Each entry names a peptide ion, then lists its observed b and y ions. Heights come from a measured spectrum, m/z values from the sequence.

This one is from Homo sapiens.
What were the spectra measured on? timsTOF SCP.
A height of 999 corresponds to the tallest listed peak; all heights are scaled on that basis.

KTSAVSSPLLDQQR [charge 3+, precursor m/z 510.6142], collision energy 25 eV
388.219 Th, 651 b4
431.236 Th, 593 y3
435.246 Th, 616 y7++
436.248 Th, 267 b9++
487.287 Th, 593 b5
546.263 Th, 999 y4
659.347 Th, 801 y5
661.352 Th, 581 b7
772.431 Th, 627 y6
869.484 Th, 465 y7
871.488 Th, 395 b9

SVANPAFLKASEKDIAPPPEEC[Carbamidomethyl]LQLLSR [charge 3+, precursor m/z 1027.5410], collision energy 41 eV
258.145 Th, 322 b3
540.278 Th, 438 b6
622.819 Th, 586 y10++
671.345 Th, 339 y11++
672.370 Th, 83 b13++
719.872 Th, 999 y12++
755.390 Th, 503 y13++

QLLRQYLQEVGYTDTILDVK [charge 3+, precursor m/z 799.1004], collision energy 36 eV
242.150 Th, 333 b2
246.181 Th, 977 y2
256.171 Th, 414 b4++
361.208 Th, 377 y3
401.732 Th, 740 b6++
402.229 Th, 474 y7++
452.753 Th, 562 y8++
458.274 Th, 540 b7++
474.292 Th, 326 y4
511.335 Th, 311 b4
522.303 Th, 629 b8++
586.825 Th, 999 b9++
612.330 Th, 548 y11++
636.359 Th, 67 b10++
639.394 Th, 666 b5
688.424 Th, 414 y6
746.401 Th, 207 b12++
796.925 Th, 814 b13++
797.422 Th, 363 y14++
802.457 Th, 252 b6
803.451 Th, 370 y7
904.499 Th, 289 y8
915.541 Th, 326 b7
942.983 Th, 355 y16++
961.505 Th, 163 b16++
1018.047 Th, 451 b17++
1067.562 Th, 259 y9
1077.576 Th, 222 y18++
1124.583 Th, 237 y10
1172.642 Th, 370 b9
1328.732 Th, 281 b11

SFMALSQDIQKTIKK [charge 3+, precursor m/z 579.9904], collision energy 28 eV
235.108 Th, 480 b2
275.208 Th, 480 y2
366.148 Th, 873 b3
388.292 Th, 493 y3
429.792 Th, 559 y7++
437.185 Th, 413 b4
489.340 Th, 346 y4
550.269 Th, 140 b5
551.335 Th, 440 y9++
594.851 Th, 566 y10++
617.434 Th, 300 y5
651.393 Th, 699 y11++
686.912 Th, 613 y12++
745.493 Th, 153 y6
752.432 Th, 999 y13++
825.966 Th, 313 y14++

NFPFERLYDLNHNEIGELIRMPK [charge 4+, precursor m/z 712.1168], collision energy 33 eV
244.166 Th, 315 y2
262.119 Th, 999 b2
375.206 Th, 266 y3
379.241 Th, 218 y6++
472.273 Th, 417 y8++
528.815 Th, 240 y9++
531.307 Th, 280 y4
644.391 Th, 155 y5
650.358 Th, 244 y11++
718.888 Th, 266 y12++
757.475 Th, 244 y6
773.875 Th, 391 b12++
775.909 Th, 138 y13++
791.383 Th, 98 b6
832.451 Th, 271 y14++
886.518 Th, 111 y7
895.418 Th, 98 b14++
943.539 Th, 346 y8
971.496 Th, 49 y16++
1028.038 Th, 244 y17++
1056.623 Th, 80 y9

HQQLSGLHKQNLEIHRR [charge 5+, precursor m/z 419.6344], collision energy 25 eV
266.125 Th, 252 b2
291.185 Th, 597 y4++
331.220 Th, 296 y2
355.706 Th, 228 y5++
394.183 Th, 742 b3
412.248 Th, 58 y6++
468.279 Th, 349 y3
469.270 Th, 393 y7++
507.267 Th, 446 b4
533.299 Th, 577 y8++
579.312 Th, 325 b10++
581.363 Th, 267 y4
597.347 Th, 999 y9++
665.876 Th, 490 y10++
750.929 Th, 286 y12++
937.533 Th, 204 y7
1065.591 Th, 422 y8

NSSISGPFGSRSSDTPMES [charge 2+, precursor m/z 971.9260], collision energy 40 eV
289.114 Th, 348 b3
402.198 Th, 440 b4
463.186 Th, 999 y4
489.230 Th, 578 b5
564.233 Th, 742 y5
679.260 Th, 816 y6
790.373 Th, 623 b8
1153.479 Th, 358 y11

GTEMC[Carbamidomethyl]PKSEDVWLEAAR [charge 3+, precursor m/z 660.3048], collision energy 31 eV
123.582 Th, 186 y2++
246.156 Th, 199 y2
280.164 Th, 60 y5++
288.119 Th, 280 b3
317.193 Th, 259 y3
373.203 Th, 340 y6++
419.159 Th, 315 b4
446.236 Th, 999 y4
559.320 Th, 781 y5
568.223 Th, 214 b10++
579.190 Th, 120 b5
617.758 Th, 32 b11++
700.862 Th, 422 y12++
710.797 Th, 183 b12++
745.399 Th, 337 y6
780.877 Th, 211 y13++
844.468 Th, 158 y7
846.398 Th, 221 y14++
867.379 Th, 69 b15++
891.370 Th, 95 b8
910.919 Th, 189 y15++
959.495 Th, 76 y8
1020.412 Th, 63 b9
1135.439 Th, 126 b10
1175.569 Th, 126 y10
1234.508 Th, 148 b11
1420.587 Th, 202 b12

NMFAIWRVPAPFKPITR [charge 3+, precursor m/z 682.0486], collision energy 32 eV
246.091 Th, 571 b2
389.251 Th, 238 y3
393.159 Th, 500 b3
429.763 Th, 389 y7++
464.196 Th, 317 b4
486.303 Th, 531 y4
513.808 Th, 999 y9++
577.280 Th, 238 b5
614.398 Th, 270 y5
641.393 Th, 436 y11++
734.433 Th, 476 y12++
761.467 Th, 214 y6
790.975 Th, 571 y13++
826.493 Th, 198 y14++
858.520 Th, 182 y7
900.028 Th, 666 y15++
919.461 Th, 87 b7
929.557 Th, 278 y8
1018.529 Th, 563 b8
1026.609 Th, 222 y9
1186.619 Th, 404 b10

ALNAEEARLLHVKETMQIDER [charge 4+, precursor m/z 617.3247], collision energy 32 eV
299.171 Th, 293 b3
304.162 Th, 999 y2
370.208 Th, 457 b4
419.188 Th, 371 y3
484.762 Th, 471 b9++
532.273 Th, 535 y4
541.304 Th, 207 b10++
575.282 Th, 735 y9++
660.331 Th, 521 y5
693.346 Th, 342 y11++
749.888 Th, 307 y12++
791.372 Th, 86 y6
838.460 Th, 278 b15++
892.419 Th, 207 y7
968.516 Th, 293 b9
1021.462 Th, 78 y8
1149.557 Th, 171 y9

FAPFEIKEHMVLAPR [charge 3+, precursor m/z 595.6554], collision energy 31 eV
272.172 Th, 611 y2
316.166 Th, 500 b3
343.209 Th, 655 y3
456.293 Th, 955 y4
481.753 Th, 843 b8++
540.803 Th, 999 y9++
555.361 Th, 333 y5
597.345 Th, 855 y10++
661.866 Th, 766 y11++
686.402 Th, 533 y6
735.400 Th, 855 y12++
757.397 Th, 899 b13++
783.927 Th, 488 y13++
819.445 Th, 766 y14++
823.461 Th, 788 y7
952.503 Th, 522 y8
962.498 Th, 355 b8
1080.598 Th, 133 y9
1193.682 Th, 389 y10

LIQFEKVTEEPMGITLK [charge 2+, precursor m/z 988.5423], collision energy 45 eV
355.234 Th, 580 b3
361.245 Th, 410 y3
502.302 Th, 487 b4
531.350 Th, 999 y5
631.345 Th, 299 b5
662.391 Th, 376 y6
759.440 Th, 85 b6
759.443 Th, 324 y7
858.508 Th, 495 b7
888.486 Th, 589 y8
959.556 Th, 333 b8
1088.599 Th, 376 b9
1118.576 Th, 265 y10
1217.641 Th, 94 y11

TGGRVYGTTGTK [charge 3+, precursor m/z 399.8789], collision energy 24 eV
248.160 Th, 303 y2
305.182 Th, 205 y3
406.230 Th, 981 y4
520.280 Th, 598 y10++
548.791 Th, 999 y11++
691.352 Th, 508 b7
727.362 Th, 428 y7
792.400 Th, 80 b8
950.469 Th, 250 b10

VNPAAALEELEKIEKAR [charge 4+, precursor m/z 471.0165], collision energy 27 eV
453.246 Th, 306 b5
503.294 Th, 495 y4
558.325 Th, 531 y9++
616.378 Th, 576 y5
622.846 Th, 999 y10++
744.473 Th, 270 y6
785.944 Th, 414 y14++